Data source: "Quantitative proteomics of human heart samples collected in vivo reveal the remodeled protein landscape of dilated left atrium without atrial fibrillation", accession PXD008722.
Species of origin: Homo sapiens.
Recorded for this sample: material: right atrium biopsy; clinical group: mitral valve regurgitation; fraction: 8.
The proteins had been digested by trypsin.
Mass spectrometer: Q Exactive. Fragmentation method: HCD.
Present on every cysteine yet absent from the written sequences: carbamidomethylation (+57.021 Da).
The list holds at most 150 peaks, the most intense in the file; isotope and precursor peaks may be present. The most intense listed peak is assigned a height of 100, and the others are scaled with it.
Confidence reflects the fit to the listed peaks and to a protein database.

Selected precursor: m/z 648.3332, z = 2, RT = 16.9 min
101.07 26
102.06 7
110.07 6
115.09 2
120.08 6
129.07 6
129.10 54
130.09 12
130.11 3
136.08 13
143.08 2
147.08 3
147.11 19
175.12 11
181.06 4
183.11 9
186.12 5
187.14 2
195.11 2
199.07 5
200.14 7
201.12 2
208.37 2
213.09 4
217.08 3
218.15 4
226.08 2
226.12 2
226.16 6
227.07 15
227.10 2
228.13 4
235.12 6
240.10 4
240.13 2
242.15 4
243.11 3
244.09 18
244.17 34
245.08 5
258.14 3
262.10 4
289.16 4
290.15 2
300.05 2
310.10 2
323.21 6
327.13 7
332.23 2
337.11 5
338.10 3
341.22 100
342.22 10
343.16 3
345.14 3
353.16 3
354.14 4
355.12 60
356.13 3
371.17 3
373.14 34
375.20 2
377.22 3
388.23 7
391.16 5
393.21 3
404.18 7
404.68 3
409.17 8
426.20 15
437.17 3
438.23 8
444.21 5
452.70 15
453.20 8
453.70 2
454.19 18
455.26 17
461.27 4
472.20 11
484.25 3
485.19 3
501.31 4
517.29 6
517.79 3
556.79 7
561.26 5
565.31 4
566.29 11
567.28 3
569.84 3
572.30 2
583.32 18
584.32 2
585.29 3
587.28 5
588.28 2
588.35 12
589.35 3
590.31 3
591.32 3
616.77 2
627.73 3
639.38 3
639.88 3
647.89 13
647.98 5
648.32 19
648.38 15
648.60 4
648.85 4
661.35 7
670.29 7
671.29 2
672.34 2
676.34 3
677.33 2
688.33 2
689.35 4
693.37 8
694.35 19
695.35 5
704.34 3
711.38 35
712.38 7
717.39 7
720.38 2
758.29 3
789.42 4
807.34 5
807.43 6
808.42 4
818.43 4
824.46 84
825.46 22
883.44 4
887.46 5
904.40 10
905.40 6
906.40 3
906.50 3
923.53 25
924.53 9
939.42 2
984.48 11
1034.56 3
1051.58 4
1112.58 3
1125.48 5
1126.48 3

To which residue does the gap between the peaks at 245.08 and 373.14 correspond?
The interval measures 128.06 and matches glutamine (Q), residue mass 128.06.

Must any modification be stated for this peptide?
Nope.

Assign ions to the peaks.
147.11 is y1 +K, 244.17 is y2 +P, 341.22 is y3 +P, 455.26 is y4 +N, 583.32 is y5 +Q, 711.38 is y6 +Q, 824.46 is y7 +L, 923.53 is y8 +V, 1051.58 is y9 +Q, 245.08 is b2 +ED, 373.14 is b3 +Q, 472.20 is b4 +V, 585.29 is b5 +L, 129.10 is y1-H2O, 130.09 is y1-NH3, 226.16 is y2-H2O, 323.21 is y3-H2O, 438.23 is y4-NH3, 566.29 is y5-NH3, 694.35 is y6-NH3, 807.43 is y7-NH3, 906.50 is y8-NH3, 1034.56 is y9-NH3, 227.07 is b2-H2O, 355.12 is b3-H2O, 454.19 is b4-H2O, 567.28 is b5-H2O, 102.06 is a1, 217.08 is a2, 345.14 is a3, 444.21 is a4, 195.11 is int PP, 200.14 is int QV-CO, 228.13 is int QV, 242.15 is int LQ, 243.11 is int QN, 244.09 is int DQ, 343.16 is int DQV, 371.17 is int QQN, 484.25 is int LQQN, 101.07 is imm Q, 130.11 is y1-H2O 13C, 342.22 is y3 13C, 356.13 is b3-H2O 13C, 584.32 is y5 13C, 695.35 is y6-NH3 13C, 712.38 is y6 13C, 825.46 is y7 13C, 924.53 is y8 13C

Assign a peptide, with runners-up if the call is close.
EDQVLQQNPPK
Estimated probability: 99%
Other possibilities: none close

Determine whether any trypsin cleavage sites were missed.
Zero missed sites.

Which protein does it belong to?
Myosin-6 (MYH6, P13533), residues 73 to 83.

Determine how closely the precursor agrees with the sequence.
Calculated m/z: 648.3331; error: +0.1 ppm.